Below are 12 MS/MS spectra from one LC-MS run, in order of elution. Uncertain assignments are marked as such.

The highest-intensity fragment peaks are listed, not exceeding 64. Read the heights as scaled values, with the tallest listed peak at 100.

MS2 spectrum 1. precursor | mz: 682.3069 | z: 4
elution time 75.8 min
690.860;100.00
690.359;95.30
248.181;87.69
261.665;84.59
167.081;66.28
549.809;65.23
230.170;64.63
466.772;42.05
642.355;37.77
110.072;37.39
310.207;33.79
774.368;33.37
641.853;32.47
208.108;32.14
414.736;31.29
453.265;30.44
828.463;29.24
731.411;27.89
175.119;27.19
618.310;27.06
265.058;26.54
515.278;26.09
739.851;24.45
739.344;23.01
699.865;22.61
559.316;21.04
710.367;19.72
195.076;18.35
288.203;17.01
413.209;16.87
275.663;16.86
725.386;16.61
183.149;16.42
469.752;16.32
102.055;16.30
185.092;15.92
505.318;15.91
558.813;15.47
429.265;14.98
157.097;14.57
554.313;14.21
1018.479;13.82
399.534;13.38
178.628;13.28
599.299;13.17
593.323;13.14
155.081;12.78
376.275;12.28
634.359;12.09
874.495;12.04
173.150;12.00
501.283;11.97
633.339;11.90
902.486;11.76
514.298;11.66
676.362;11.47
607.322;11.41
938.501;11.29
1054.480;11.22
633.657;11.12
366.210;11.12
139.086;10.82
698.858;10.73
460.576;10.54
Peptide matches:
  [+229.1629]-M[+15.9949]GPSSS[+79.9663]PIPS[+79.9663]PSPS[+79.9663]PTDSK[+229.1629]R, probability 0.55
  [+229.1629]-M[+15.9949]GPSS[+79.9663]SPIPS[+79.9663]PSPS[+79.9663]PTDSK[+229.1629]R, probability 0.15
  [+229.1629]-M[+15.9949]GPSSS[+79.9663]PIPS[+79.9663]PS[+79.9663]PSPTDSK[+229.1629]R, probability 0.05
The site of the modification is ambiguous.
Neutral mass: 2725.198 Da
Labelled peaks, assuming the first:
175.12: y1
310.21: y3^2+
466.77: y6^2+
399.53: y8^3+
618.31: b4
501.28: y7-98^2+
549.81: y8-98^2+
593.32: y9-98^2+
641.85: y10-98^2+
554.31: b4-64
774.37: b6-98
1018.48: b8-64
230.17: tag ion
642.36: y10-98^2+ iso1

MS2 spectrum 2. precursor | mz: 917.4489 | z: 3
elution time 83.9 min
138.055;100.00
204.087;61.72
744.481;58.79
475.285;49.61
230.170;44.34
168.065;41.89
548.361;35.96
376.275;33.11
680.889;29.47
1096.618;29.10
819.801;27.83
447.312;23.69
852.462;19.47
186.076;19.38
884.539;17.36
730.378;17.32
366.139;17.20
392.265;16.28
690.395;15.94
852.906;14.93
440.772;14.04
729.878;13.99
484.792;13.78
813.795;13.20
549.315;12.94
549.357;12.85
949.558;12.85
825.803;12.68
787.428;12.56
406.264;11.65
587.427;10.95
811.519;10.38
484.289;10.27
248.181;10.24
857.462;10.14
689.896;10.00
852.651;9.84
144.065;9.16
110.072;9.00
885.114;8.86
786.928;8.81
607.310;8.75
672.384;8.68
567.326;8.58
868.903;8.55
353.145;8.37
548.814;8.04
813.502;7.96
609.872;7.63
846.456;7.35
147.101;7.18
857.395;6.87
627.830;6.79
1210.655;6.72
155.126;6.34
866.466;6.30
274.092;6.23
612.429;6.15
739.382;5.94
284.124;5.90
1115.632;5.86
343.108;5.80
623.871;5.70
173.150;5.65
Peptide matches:
  [+229.1629]-K[+229.1629]SHS[+79.9663]SPS[+79.9663]LNPDAS[+79.9663]PVTAK[+229.1629], probability 0.70
  [+229.1629]-K[+229.1629]SHSS[+79.9663]PS[+79.9663]LNPDAS[+79.9663]PVTAK[+229.1629], probability 0.15
  [+229.1629]-K[+229.1629]SHS[+79.9663]S[+79.9663]PSLNPDAS[+79.9663]PVTAK[+229.1629], probability 0.10
The site of the modification is ambiguous.
Neutral mass: 2749.325 Da
Labelled peaks, assuming the first:
376.28: y1
447.31: y2
548.36: y3
744.48: y5
587.43: b1
811.52: b3
406.26: b3^2+
813.50: y6-98
884.54: y7-98
1096.62: y9-98
548.81: y9-98^2+
1210.66: y10-98
440.77: b4-98^2+
484.29: b5-98^2+
729.88: b9-98^2+
284.12: internal-PDA
110.07: immonium H
230.17: tag ion
730.38: b9-98^2+ iso1

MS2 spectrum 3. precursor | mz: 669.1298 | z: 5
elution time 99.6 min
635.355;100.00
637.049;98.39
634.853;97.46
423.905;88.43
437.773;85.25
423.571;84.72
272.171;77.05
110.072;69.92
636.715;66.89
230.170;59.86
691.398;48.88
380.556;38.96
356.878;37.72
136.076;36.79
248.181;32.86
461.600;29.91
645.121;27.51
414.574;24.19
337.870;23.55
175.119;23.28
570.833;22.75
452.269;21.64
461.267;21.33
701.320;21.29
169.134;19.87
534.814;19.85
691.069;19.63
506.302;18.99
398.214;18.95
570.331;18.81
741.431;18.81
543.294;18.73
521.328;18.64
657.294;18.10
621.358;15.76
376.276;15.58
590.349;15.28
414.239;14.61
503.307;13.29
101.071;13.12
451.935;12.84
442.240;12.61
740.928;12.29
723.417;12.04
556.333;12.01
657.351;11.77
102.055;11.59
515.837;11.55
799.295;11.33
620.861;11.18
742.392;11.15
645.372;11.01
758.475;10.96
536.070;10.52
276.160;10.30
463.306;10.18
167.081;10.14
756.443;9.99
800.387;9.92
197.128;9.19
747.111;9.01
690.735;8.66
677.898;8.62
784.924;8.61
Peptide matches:
  [+229.1629]-AK[+229.1629]TDHGAEIVY[+79.9663]K[+229.1629]S[+79.9663]PVVSGDTS[+79.9663]PR, probability 0.85
  [+229.1629]-AK[+229.1629]TDHGAEIVY[+79.9663]K[+229.1629]S[+79.9663]PVVSGDT[+79.9663]SPR, probability 0.10
The site of the modification is ambiguous.
Neutral mass: 3340.613 Da
Labelled peaks, assuming the first:
175.12: y1
272.17: y2
799.30: y7
437.77: b4^2+
506.30: b5^2+
337.87: b5^3+
534.81: b6^2+
356.88: b6^3+
570.33: b7^2+
380.56: b7^3+
634.85: b8^2+
423.57: b8^3+
691.40: b9^2+
461.27: b9^3+
740.93: b10^2+
442.24: y4-98
701.32: y7-98
800.39: y8-98
169.13: internal-PV-28
197.13: internal-PV
102.06: immonium E
110.07: immonium H
136.08: immonium Y
230.17: tag ion
423.91: b8^3+ iso1
461.60: b9^3+ iso1
570.83: b7^2+ iso1
635.36: b8^2+ iso1
741.43: b10^2+ iso1

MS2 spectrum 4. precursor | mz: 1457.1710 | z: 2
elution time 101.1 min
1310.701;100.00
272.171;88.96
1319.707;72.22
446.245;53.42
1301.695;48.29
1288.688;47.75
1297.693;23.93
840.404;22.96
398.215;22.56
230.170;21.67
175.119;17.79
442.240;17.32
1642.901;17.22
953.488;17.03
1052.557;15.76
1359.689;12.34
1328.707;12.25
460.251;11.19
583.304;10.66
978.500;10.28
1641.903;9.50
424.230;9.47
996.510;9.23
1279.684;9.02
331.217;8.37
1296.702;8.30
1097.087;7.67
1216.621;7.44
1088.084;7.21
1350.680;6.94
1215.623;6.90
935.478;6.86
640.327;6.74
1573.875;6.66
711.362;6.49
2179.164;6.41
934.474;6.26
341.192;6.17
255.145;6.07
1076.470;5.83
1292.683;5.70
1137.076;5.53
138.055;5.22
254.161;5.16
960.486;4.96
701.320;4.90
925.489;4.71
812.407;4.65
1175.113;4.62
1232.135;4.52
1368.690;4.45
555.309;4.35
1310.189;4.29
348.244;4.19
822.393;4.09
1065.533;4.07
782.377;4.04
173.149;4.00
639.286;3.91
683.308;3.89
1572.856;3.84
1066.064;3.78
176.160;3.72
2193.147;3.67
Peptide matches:
  [+229.1629]-TDHGAEIVYK[+229.1629]S[+79.9663]PVVS[+79.9663]GDTS[+79.9663]PR, probability 0.95
Neutral mass: 2912.327 Da
Labelled peaks:
175.12: y1
272.17: y2
331.22: b1
446.25: b2
583.30: b3
640.33: b4
711.36: b5
840.40: b6
953.49: b7
1052.56: b8
1215.62: b9
254.16: y2-18
255.15: y2-17
341.19: y3-98
442.24: y4-98
1076.47: y10-98
822.39: b6-18
935.48: b7-18
1641.90: b11-98
555.31: a3
812.41: a6
925.49: a7
230.17: tag ion
1216.62: b9 iso1
1642.90: b11-98 iso1

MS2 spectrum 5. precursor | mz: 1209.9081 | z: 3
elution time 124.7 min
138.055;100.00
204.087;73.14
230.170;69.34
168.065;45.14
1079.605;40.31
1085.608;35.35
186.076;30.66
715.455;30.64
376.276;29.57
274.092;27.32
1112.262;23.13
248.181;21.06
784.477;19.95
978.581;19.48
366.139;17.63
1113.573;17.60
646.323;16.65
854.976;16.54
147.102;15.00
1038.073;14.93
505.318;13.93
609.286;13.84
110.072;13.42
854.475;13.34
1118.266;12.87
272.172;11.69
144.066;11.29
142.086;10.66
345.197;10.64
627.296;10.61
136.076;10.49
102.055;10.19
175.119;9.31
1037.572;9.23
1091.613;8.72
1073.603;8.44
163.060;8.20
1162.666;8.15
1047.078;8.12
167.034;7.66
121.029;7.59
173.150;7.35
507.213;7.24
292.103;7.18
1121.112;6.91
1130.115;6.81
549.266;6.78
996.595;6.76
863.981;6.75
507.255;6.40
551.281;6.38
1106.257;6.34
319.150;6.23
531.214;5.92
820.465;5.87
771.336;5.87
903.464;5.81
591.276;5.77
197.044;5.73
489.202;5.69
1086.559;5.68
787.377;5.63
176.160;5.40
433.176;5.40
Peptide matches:
  [+229.1629]-DVSDERLS[+79.9663]PAK[+229.1629]S[+79.9663]PSLS[+79.9663]PSPPS[+79.9663]PIEK[+229.1629], probability 0.55
  [+229.1629]-DVSDERLS[+79.9663]PAK[+229.1629]S[+79.9663]PS[+79.9663]LSPSPPS[+79.9663]PIEK[+229.1629], probability 0.10
  [+229.1629]-DVSDERLS[+79.9663]PAK[+229.1629]S[+79.9663]PSLS[+79.9663]PS[+79.9663]PPSPIEK[+229.1629], probability 0.10
The site of the modification is ambiguous.
Neutral mass: 3626.702 Da
Labelled peaks, assuming the first:
376.28: y1
505.32: y2
715.46: y4
345.20: b1
646.32: b4
784.48: y5-98
978.58: y7-98
1162.67: y9-98
1113.57: b8-98
903.46: b12-98^2+
102.06: immonium E
230.17: tag ion

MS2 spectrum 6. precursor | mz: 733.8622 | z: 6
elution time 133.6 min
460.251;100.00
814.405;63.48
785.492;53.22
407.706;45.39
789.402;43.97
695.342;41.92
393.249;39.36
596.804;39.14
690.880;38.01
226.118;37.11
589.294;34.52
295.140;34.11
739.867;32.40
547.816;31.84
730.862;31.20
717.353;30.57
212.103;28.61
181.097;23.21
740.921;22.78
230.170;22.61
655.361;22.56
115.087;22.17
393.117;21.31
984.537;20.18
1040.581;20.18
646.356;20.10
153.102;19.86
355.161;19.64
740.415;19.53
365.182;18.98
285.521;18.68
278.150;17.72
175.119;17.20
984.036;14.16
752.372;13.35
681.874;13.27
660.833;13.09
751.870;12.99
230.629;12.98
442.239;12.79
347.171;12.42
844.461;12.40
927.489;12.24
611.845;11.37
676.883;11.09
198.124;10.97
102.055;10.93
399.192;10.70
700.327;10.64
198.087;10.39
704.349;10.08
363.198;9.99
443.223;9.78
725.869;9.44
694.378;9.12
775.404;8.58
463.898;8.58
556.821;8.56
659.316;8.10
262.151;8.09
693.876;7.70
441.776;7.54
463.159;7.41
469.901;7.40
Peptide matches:
  [+229.1629]-EK[+229.1629]S[+79.9663]PPDQSAVPNT[+79.9663]PPST[+79.9663]PVK[+229.1629]LEEDLPQEPTSR, probability 0.55
  [+229.1629]-EK[+229.1629]S[+79.9663]PPDQSAVPNT[+79.9663]PPS[+79.9663]TPVK[+229.1629]LEEDLPQEPTSR, probability 0.20
  [+229.1629]-EK[+229.1629]S[+79.9663]PPDQSAVPNTPPS[+79.9663]T[+79.9663]PVK[+229.1629]LEEDLPQEPTSR, probability 0.15
The site of the modification is ambiguous.
Neutral mass: 4397.130 Da
Labelled peaks, assuming the first:
175.12: y1
262.15: y2
363.20: y3
460.25: y4
230.63: y4^2+
589.29: y5
717.35: y6
814.41: y7
407.71: y7^2+
927.49: y8
984.04: y15^2+
442.24: b3^2+
596.80: b6^2+
660.83: b7^2+
704.35: b8^2+
739.87: b9^2+
789.40: b10^2+
443.22: y4-17
700.33: y6-17
399.19: y7-17^2+
785.49: b3-98
393.25: b3-98^2+
441.78: b4-98^2+
547.82: b6-98^2+
611.85: b7-98^2+
655.36: b8-98^2+
695.34: b8-18^2+
690.88: b9-98^2+
740.42: b10-98^2+
730.86: precursor-18^6+
198.12: internal-PQ-28
212.10: internal-PN
226.12: internal-PQ
355.16: internal-PQE
393.12: internal-PNT[+79.9663]
463.16: internal-T[+79.9663]PPS
102.06: immonium E
230.17: tag ion
740.92: b10-98^2+ iso1
984.54: y15^2+ iso1

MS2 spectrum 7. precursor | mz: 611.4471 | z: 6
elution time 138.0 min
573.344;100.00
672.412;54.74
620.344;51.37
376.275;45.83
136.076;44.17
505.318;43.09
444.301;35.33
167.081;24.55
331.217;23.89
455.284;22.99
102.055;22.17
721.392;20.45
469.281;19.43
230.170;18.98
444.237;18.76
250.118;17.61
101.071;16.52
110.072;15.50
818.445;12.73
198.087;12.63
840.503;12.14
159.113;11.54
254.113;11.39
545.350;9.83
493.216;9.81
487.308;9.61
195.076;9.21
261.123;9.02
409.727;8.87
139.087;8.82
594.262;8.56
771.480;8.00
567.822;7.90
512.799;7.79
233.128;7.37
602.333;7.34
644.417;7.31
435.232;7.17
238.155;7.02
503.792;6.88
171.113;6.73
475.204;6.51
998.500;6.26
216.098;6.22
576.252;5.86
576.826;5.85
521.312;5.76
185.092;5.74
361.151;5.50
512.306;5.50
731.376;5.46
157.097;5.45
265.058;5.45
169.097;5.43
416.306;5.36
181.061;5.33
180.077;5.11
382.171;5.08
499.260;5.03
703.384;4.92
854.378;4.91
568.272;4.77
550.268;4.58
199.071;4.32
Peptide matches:
  [+229.1629]-TLEVVS[+79.9663]PSQS[+79.9663]VTGSAGHTPYYQS[+79.9663]PTDEK[+229.1629], probability 0.70
  [+229.1629]-TLEVVS[+79.9663]PSQS[+79.9663]VTGSAGHT[+79.9663]PYYQSPTDEK[+229.1629], probability 0.05
  [+229.1629]-TLEVVS[+79.9663]PS[+79.9663]QSVTGSAGHTPYYQS[+79.9663]PTDEK[+229.1629], probability 0.05
The site of the modification is ambiguous.
Neutral mass: 3662.639 Da
Labelled peaks, assuming the first:
376.28: y1
505.32: y2
620.34: y3
721.39: y4
818.45: y5
409.73: y5^2+
331.22: b1
444.30: b2
573.34: b3
672.41: b4
771.48: b5
487.31: y2-18
602.33: y3-18
703.38: y4-18
444.24: y6-98^2+
840.50: b6-98
416.31: a2
545.35: a3
644.42: a4
157.10: internal-PS-28
167.08: internal-PS-18
185.09: internal-PS
198.09: internal-SQ-18
216.10: internal-SQ
233.13: internal-PY-28
261.12: internal-PY
265.06: internal-S[+79.9663]P
101.07: immonium Q
102.06: immonium E
110.07: immonium H
136.08: immonium Y
230.17: tag ion

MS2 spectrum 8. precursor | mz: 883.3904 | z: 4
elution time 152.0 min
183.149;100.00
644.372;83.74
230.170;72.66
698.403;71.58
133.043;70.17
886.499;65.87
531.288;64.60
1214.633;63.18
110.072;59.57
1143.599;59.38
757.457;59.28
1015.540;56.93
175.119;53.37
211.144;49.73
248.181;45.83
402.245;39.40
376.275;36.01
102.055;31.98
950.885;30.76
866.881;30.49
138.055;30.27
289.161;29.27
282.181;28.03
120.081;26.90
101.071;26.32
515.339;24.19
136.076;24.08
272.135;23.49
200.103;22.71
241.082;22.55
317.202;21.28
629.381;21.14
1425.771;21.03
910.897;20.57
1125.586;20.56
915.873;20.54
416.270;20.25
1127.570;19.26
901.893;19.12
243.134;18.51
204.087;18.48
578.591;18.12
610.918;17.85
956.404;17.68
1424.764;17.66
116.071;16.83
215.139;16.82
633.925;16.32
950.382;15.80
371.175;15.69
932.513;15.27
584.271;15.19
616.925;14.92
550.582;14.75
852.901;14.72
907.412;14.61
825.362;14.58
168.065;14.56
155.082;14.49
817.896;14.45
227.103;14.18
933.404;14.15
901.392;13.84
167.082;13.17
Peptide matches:
  [+229.1629]-SVVNS[+79.9663]PHHS[+79.9663]TQS[+79.9663]DTC[+57.0215]PLAQEEILEINR, probability 0.30
  [+229.1629]-SVVNS[+79.9663]PHHS[+79.9663]T[+79.9663]QSDTC[+57.0215]PLAQEEILEINR, probability 0.15
  [+229.1629]-SVVNS[+79.9663]PHHST[+79.9663]QS[+79.9663]DTC[+57.0215]PLAQEEILEINR, probability 0.15
  [+229.1629]-SVVNS[+79.9663]PHHSTQS[+79.9663]DT[+79.9663]C[+57.0215]PLAQEEILEINR, probability 0.15
The site of the modification is ambiguous.
Neutral mass: 3529.532 Da
Labelled peaks, assuming the first:
175.12: y1
289.16: y2
402.25: y3
531.29: y4
644.37: y5
757.46: y6
886.50: y7
1015.54: y8
1143.60: y9
1214.63: y10
1424.76: y12
317.20: b1
416.27: b2
515.34: b3
629.38: b4
272.14: y2-17
1125.59: y9-18
698.40: b5-98
932.51: b7-98
183.15: internal-PL-28
200.10: internal-AQ
211.14: internal-PL
215.14: internal-EI-28
243.13: internal-EI
282.18: internal-PLA
371.18: internal-C[+57.0215]PL
101.07: immonium Q
102.06: immonium E
110.07: immonium H
133.04: immonium C(cam)
230.17: tag ion
1425.77: y12 iso1

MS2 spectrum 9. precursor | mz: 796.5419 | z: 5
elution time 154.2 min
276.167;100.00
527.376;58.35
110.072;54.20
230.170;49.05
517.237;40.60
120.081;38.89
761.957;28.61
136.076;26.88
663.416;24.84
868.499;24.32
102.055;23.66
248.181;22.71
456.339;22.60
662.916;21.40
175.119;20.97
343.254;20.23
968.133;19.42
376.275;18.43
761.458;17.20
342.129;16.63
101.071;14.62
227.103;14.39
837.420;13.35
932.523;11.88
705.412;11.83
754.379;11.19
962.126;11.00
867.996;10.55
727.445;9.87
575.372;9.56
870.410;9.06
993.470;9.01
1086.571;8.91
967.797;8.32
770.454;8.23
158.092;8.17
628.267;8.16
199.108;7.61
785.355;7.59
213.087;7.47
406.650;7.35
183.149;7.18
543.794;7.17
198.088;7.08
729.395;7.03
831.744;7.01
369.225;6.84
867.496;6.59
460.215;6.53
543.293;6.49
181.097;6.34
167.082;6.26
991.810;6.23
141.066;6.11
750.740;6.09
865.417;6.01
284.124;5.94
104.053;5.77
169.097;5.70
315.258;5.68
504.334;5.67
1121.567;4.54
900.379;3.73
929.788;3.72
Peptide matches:
  [+229.1629]-LLAPEDVK[+229.1629]QS[+79.9663]PDEFC[+57.0215]HSDFEDAS[+79.9663]QGS[+79.9663]DTR, probability 0.65
  [+229.1629]-LLAPEDVK[+229.1629]QS[+79.9663]PDEFC[+57.0215]HS[+79.9663]DFEDASQGS[+79.9663]DTR, probability 0.20
The site of the modification is ambiguous.
Neutral mass: 3977.673 Da
Labelled peaks, assuming the first:
175.12: y1
276.17: y2
343.25: b1
456.34: b2
527.38: b3
868.50: b6
662.92: b8^2+
158.09: y1-17
460.22: y4-98
517.24: y5-98
406.65: y7-98^2+
761.46: b10-98^2+
867.50: b12-98^2+
315.26: a1
169.10: internal-AP
199.11: internal-PE-28
213.09: internal-PD
227.10: internal-PE
342.13: internal-PED
101.07: immonium Q
102.06: immonium E
110.07: immonium H
120.08: immonium F
230.17: tag ion
663.42: b8^2+ iso1
761.96: b10-98^2+ iso1
868.00: b12-98^2+ iso1

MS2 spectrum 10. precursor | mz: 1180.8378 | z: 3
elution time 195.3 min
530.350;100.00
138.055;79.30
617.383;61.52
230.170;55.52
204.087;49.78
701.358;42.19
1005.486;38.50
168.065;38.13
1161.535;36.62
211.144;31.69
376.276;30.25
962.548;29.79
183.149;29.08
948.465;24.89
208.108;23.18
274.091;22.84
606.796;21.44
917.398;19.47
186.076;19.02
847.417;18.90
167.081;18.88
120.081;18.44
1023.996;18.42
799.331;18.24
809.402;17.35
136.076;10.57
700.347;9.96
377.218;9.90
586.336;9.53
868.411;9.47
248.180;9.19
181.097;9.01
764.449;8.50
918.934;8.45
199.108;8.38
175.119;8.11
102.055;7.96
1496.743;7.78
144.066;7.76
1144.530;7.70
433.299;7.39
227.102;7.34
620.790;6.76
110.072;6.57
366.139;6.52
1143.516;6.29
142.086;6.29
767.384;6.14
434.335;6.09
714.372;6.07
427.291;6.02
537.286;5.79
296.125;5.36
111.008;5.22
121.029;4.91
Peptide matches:
  [+229.1629]-GYSYFTGSS[+79.9663]PPLS[+79.9663]PS[+79.9663]TPSES[+79.9663]PTFSPGK[+229.1629], probability 0.50
  [+229.1629]-GYSYFTGSS[+79.9663]PPLS[+79.9663]PS[+79.9663]T[+79.9663]PSESPTFSPGK[+229.1629], probability 0.10
  [+229.1629]-GYSYFTGS[+79.9663]SPPLS[+79.9663]PS[+79.9663]TPSES[+79.9663]PTFSPGK[+229.1629], probability 0.10
  [+229.1629]-GYSYFTGSS[+79.9663]PPLS[+79.9663]PS[+79.9663]TPS[+79.9663]ESPTFSPGK[+229.1629], probability 0.05
The site of the modification is ambiguous.
Neutral mass: 3539.492 Da
Labelled peaks, assuming the first:
376.28: y1
433.30: y2
530.35: y3
617.38: y4
764.45: y5
962.55: y7
537.29: b3
700.35: b4
847.42: b5
948.47: b6
1005.49: b7
620.79: y9-18^2+
1161.54: b9-98
102.06: immonium E
120.08: immonium F
136.08: immonium Y
230.17: tag ion

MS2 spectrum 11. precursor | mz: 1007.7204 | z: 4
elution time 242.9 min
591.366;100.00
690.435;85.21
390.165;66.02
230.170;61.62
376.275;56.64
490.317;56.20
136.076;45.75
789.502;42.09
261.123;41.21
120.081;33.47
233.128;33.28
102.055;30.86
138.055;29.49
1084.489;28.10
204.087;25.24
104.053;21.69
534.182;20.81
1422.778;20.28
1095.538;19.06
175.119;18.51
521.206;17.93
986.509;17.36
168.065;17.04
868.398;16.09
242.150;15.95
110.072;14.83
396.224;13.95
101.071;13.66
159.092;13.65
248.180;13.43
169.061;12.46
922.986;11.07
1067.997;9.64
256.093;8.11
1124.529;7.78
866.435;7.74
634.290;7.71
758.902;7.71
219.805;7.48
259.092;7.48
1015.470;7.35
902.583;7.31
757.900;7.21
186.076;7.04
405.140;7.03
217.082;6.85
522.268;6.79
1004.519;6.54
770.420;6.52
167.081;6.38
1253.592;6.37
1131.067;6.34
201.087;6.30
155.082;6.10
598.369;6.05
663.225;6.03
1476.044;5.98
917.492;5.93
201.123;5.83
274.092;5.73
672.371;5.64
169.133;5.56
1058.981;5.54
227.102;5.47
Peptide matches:
  [+229.1629]-LQS[+79.9663]TEFS[+79.9663]PSGSEAGS[+79.9663]PGLQIYPYEMLVVTNK[+229.1629], probability 0.20
  [+229.1629]-LQST[+79.9663]EFS[+79.9663]PSGSEAGS[+79.9663]PGLQIYPYEMLVVTNK[+229.1629], probability 0.10
  [+229.1629]-LQS[+79.9663]TEFSPS[+79.9663]GSEAGS[+79.9663]PGLQIYPYEMLVVTNK[+229.1629], probability 0.10
  [+229.1629]-LQS[+79.9663]TEFSPSGS[+79.9663]EAGS[+79.9663]PGLQIYPYEMLVVTNK[+229.1629], probability 0.05
The site of the modification is ambiguous.
Neutral mass: 4026.852 Da
Labelled peaks, assuming the first:
376.28: y1
490.32: y2
591.37: y3
690.44: y4
789.50: y5
902.58: y6
1422.78: y10
1131.07: y17^2+
868.40: b5
1015.47: b6
770.42: b5-98
917.49: b6-98
1084.49: b7-98
155.08: internal-PG
201.09: internal-EA
201.12: internal-VT
217.08: internal-SE
233.13: internal-YP-28
242.15: internal-LQ
261.12: internal-YP
390.17: internal-PYE
396.22: internal-PGLQ
521.21: internal-PYEM
634.29: internal-PYEML
672.37: internal-PGLQIY
101.07: immonium Q
102.06: immonium E
104.05: immonium M
120.08: immonium F
136.08: immonium Y
230.17: tag ion

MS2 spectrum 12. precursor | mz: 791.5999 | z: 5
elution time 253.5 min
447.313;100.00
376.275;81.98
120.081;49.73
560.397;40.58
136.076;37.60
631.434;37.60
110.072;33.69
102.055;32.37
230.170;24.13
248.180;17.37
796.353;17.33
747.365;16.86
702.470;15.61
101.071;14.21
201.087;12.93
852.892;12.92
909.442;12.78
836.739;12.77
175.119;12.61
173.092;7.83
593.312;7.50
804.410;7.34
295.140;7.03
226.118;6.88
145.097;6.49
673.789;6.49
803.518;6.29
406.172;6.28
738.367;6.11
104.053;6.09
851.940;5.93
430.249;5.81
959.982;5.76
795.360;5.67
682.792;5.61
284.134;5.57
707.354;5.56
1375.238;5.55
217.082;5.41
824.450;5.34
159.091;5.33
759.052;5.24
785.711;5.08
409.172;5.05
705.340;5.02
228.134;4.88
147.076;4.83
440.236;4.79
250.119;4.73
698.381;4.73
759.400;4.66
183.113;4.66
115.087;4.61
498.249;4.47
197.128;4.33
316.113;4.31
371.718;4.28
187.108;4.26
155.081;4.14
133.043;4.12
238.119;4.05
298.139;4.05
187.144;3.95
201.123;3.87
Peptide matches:
  [+229.1629]-RLS[+79.9663]NVS[+79.9663]SSGSINLLES[+79.9663]PQLATLAEDVTAALAK[+229.1629], probability 0.15
  [+229.1629]-RLS[+79.9663]NVSS[+79.9663]SGSINLLES[+79.9663]PQLATLAEDVTAALAK[+229.1629], probability 0.10
  [+229.1629]-RLS[+79.9663]NVSSS[+79.9663]GSINLLES[+79.9663]PQLATLAEDVTAALAK[+229.1629], probability 0.10
  [+229.1629]-RLS[+79.9663]NVSSSGS[+79.9663]INLLES[+79.9663]PQLATLAEDVTAALAK[+229.1629], probability 0.10
The site of the modification is ambiguous.
Neutral mass: 3952.963 Da
Labelled peaks, assuming the first:
376.28: y1
447.31: y2
560.40: y3
631.43: y4
702.47: y5
803.52: y6
440.24: b5^2+
682.79: b10^2+
796.35: b12^2+
852.89: b13^2+
909.44: b14^2+
673.79: b10-18^2+
747.37: b12-98^2+
145.10: internal-AT-28
155.08: internal-AT-18
173.09: internal-AT
183.11: internal-SI-18
201.09: internal-AE
201.12: internal-SI
226.12: internal-PQ
228.13: internal-IN
316.11: internal-AED
101.07: immonium Q
102.06: immonium E
230.17: tag ion

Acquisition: Species sampled: Mus musculus. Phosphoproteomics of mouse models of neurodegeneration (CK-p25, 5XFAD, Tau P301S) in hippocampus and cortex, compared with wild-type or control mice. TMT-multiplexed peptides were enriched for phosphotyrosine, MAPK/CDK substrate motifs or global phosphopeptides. Experimental condition: method: TMT labelled, phosphopeptide enrichment, LC-MS/MS. Cleaved with trypsin. The method of fragmentation was HCD.